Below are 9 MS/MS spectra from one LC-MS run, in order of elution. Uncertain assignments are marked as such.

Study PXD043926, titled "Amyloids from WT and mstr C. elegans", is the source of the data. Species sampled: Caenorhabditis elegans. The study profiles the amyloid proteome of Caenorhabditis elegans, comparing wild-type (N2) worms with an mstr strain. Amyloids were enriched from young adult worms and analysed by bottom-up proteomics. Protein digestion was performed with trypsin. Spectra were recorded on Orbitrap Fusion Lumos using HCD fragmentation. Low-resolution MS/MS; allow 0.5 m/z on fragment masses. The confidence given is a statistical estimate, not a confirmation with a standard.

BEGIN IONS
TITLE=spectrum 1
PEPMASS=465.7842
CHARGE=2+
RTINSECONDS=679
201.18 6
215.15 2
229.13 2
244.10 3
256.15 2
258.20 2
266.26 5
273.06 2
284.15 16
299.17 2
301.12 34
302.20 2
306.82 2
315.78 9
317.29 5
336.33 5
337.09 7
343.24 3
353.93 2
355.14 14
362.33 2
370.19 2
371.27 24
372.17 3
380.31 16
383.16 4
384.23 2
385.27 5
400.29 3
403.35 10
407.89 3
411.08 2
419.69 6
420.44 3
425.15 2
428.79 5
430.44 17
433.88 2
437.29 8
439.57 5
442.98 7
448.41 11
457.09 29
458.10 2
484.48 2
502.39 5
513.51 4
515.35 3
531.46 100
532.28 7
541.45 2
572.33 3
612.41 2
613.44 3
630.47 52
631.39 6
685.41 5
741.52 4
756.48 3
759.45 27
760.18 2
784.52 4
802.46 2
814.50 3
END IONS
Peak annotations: y3 at 317.29, y5 at 531.46, y6 at 630.47, y6 2+ at 315.78, y8 at 802.46, b3 at 301.12, y6-H2O at 612.41, y6-NH3 at 613.44, b3-NH3 at 284.15, b4-NH3 at 383.16, prec-H2O 2+ at 457.09, y5 13C at 532.28, y6 13C at 631.39
Top candidate: KGDVLTVAK - 0.40

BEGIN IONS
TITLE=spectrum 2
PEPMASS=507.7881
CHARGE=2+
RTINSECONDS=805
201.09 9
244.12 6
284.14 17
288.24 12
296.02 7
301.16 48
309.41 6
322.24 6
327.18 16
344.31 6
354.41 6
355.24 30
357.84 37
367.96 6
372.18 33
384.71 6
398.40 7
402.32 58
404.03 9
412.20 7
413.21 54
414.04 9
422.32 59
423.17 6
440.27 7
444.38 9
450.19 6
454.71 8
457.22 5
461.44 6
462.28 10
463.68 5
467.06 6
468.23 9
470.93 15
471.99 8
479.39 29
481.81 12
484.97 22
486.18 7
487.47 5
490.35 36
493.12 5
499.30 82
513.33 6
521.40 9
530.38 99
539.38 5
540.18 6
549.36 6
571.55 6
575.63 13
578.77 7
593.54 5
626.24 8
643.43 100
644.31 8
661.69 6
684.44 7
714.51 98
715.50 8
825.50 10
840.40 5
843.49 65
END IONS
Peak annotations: y2 at 288.24, y3 at 402.32, y4 at 530.38, y5 at 643.43, y5 2+ at 322.24, y6 at 714.51, y6 2+ at 357.84, y7 at 843.49, y7 2+ at 422.32, y8 2+ at 479.39, b3 at 301.16, b4 at 372.18, b8 at 840.40, y4-NH3 at 513.33, y7-H2O at 825.50, b3-NH3 at 284.14, b5-NH3 at 468.23, y5 13C at 644.31, y6 13C at 715.50
Top candidate: GNEALKNLR - 0.99
Calculated monoisotopic mass: 1013.5618 Da
Precursor error: -0.1 ppm
Source protein: Large ribosomal subunit protein uL13 (rpl-13A, Q27389)
Species: Caenorhabditis elegans
Residues the ladder does not order: none

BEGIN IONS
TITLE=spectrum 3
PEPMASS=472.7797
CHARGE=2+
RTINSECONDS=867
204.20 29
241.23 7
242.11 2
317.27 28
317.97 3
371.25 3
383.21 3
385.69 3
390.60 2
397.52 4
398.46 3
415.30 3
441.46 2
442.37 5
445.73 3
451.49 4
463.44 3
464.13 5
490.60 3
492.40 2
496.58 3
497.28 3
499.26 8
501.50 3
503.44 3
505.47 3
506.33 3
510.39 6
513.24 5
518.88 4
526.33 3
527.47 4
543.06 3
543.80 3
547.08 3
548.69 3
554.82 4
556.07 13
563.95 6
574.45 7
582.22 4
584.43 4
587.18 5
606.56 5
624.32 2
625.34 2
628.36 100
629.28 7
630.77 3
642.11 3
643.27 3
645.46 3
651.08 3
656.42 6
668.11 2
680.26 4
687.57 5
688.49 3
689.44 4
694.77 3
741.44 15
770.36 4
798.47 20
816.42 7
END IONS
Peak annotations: y2 at 204.20, y3 at 317.27, y6 at 574.45, b3 at 371.25, b4 at 442.37, b6 at 628.36, b7 at 741.44, b8 at 798.47, y4-NH3 at 415.30, b2-NH3 at 241.23, b6 13C at 629.28
Top candidate: TRLAADIGK - 0.95
Calculated monoisotopic mass: 943.5451 Da
Precursor error: -0.2 ppm
Residues the ladder does not order: T1-L3, A5-D6

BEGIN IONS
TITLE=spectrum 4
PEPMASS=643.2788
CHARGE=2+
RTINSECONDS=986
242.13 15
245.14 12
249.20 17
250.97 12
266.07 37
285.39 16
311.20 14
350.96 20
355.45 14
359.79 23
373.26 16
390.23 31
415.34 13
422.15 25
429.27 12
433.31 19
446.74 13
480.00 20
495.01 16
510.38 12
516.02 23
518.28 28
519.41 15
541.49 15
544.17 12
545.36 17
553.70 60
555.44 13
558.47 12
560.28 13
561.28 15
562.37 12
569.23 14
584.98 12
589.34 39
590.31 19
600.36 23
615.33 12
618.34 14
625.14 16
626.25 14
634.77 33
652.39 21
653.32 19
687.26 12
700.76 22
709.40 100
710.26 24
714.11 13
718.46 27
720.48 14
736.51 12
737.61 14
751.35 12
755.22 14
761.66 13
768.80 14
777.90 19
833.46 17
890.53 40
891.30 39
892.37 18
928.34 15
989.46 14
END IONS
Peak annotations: none made
Top candidate: not identified

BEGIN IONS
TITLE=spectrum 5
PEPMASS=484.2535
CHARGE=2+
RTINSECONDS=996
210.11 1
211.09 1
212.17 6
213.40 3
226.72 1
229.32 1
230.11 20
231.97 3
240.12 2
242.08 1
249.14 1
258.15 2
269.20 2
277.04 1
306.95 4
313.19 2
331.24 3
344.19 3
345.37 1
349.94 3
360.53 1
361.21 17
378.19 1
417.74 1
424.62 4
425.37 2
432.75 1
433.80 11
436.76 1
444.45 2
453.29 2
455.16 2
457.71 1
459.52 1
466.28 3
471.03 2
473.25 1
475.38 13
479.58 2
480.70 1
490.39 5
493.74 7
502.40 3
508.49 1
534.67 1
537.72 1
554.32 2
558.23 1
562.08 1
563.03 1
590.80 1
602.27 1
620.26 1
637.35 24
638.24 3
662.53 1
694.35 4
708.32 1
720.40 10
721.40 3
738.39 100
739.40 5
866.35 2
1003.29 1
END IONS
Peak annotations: y2 at 361.21, y3 at 490.39, y4 at 637.35, y5 at 738.39, y6 2+ at 433.80, b2 at 230.11, b3 at 331.24, y2-NH3 at 344.19, y5-H2O at 720.40, b2-H2O at 212.17, prec-H2O 2+ at 475.38, y4 13C at 638.24, y5 13C at 739.40
Top candidate: TKTFEWR - 0.90
Calculated monoisotopic mass: 966.4923 Da
Precursor error: +0.1 ppm
Source protein: Cytochrome b-c1 complex subunit Rieske, mitochondrial (isp-1, O44512)
Species: Caenorhabditis elegans
Residues the ladder does not order: W6-R7

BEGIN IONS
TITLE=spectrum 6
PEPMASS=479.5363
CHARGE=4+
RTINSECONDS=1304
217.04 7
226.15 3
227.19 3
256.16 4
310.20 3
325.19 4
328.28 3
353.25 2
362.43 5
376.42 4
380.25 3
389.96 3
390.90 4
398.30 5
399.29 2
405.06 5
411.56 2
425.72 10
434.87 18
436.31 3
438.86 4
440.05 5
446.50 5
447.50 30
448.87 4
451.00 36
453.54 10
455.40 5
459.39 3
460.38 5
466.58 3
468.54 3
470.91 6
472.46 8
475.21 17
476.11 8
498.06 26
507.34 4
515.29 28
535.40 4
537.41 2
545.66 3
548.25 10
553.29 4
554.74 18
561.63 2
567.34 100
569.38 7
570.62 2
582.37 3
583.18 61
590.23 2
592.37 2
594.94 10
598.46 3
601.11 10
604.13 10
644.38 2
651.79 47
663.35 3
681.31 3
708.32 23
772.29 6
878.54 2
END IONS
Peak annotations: y5 at 569.38, y8 2+ at 447.50, y9 2+ at 498.06, y10 2+ at 554.74, y11 2+ at 583.18, y12 2+ at 651.79, y12 3+ at 434.87, y14 3+ at 515.29, y15 3+ at 548.25, y16 3+ at 567.34, y17 3+ at 601.11, b2 at 217.04, y4 or y13 3+ at 472.46, y13 2+ or y6-NH3 at 708.32, prec-H2O 4+ at 475.21
Top candidate: DTGVKLHGITPARPIALR - 0.98
Calculated monoisotopic mass: 1914.1163 Da
Precursor error: -0.1 ppm
Source protein: Large ribosomal subunit protein eL34 (rpl-34, A3QMC5)
Species: Caenorhabditis elegans
Residues the ladder does not order: K5-L6, P11-R13, P14-R18

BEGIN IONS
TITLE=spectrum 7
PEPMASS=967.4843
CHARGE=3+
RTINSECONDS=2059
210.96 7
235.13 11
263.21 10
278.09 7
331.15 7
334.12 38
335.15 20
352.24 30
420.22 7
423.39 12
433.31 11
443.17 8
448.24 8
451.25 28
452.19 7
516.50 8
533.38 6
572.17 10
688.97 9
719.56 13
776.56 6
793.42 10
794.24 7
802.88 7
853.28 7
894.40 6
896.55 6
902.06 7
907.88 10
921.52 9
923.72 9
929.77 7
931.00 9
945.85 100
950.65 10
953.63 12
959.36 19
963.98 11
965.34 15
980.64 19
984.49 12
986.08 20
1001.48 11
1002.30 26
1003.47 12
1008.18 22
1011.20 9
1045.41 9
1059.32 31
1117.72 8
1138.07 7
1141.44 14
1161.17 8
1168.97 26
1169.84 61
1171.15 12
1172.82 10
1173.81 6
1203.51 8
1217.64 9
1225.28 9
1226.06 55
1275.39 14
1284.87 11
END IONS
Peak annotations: y3 at 331.15, y7 at 793.42, y8 at 921.52, y11 at 1284.87, y14 2+ at 853.28, y16 2+ at 945.85, y17 2+ at 1002.30, y18 2+ at 1059.32, y20 2+ at 1168.97, y21 2+ at 1226.06, y22 2+ at 1275.39, b3 at 352.24, b4 at 451.25, y7-NH3 at 776.56, b3-H2O at 334.12, b4-H2O at 433.31, b4 13C at 452.19
Top candidate: TSYVIGYNLPSEEYLYSKGNQYALK - 0.99
Calculated monoisotopic mass: 2899.4280 Da
Precursor error: +1.1 ppm
Source protein: Dolichyl-diphosphooligosaccharide--protein glycosyltransferase subunit 1 (ribo-1, Q9GZH4)
Species: Caenorhabditis elegans
Residues the ladder does not order: T1-Y3, G6-Y7, P10-S11, E12-Y14, L15-S17, G19-Y22, A23-K25

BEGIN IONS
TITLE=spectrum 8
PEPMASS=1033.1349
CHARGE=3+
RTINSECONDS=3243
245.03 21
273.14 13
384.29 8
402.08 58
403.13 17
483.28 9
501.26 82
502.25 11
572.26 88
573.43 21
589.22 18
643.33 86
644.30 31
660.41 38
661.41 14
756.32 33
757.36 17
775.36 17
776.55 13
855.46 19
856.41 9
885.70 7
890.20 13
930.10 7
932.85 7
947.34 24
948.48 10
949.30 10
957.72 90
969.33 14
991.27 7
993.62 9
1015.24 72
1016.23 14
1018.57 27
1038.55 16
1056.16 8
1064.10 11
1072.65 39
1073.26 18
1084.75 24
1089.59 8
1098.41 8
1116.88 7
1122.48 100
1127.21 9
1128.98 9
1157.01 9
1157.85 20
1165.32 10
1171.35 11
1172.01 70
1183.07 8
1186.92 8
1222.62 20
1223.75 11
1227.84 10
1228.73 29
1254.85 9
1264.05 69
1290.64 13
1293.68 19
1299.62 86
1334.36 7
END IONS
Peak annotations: none made
Top candidate: no reliable match

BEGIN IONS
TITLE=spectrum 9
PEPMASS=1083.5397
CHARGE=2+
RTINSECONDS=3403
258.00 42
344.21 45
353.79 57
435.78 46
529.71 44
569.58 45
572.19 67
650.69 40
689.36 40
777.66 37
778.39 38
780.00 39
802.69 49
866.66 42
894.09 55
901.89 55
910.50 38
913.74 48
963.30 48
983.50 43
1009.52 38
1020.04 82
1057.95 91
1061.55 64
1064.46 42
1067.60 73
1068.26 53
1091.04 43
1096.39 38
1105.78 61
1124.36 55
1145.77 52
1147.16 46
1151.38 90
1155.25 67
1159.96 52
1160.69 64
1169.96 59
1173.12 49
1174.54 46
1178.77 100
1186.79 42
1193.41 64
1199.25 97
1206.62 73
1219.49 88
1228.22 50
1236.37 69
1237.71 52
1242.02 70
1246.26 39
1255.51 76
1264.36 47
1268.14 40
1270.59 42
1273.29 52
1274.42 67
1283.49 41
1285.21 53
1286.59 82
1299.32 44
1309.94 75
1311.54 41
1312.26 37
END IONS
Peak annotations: none made
Top candidate: none found